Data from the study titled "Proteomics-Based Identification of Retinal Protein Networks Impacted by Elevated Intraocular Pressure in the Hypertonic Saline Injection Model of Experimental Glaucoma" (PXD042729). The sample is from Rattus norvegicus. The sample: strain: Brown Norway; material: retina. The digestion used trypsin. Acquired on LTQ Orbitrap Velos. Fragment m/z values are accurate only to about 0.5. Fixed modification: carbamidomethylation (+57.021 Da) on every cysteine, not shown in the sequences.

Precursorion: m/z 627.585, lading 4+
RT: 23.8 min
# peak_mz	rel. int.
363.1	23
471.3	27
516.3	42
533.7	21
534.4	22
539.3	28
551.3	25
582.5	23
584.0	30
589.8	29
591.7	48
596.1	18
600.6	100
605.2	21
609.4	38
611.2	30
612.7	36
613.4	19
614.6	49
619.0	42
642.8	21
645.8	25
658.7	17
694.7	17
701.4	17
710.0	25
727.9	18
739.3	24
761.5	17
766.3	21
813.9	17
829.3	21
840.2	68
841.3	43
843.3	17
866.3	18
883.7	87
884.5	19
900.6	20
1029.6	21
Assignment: APKSSPTATPSTGTAATPGKVAGAGAPR (0.60)
Assignments:
| m/z | ion |
|---|---|
| 471.3 | y5 or b5 |
| 551.3 | b6-NH3 |
| 612.7 | y14 2+ |
| 642.8 | b14 2+ |
| 883.7 | y10 |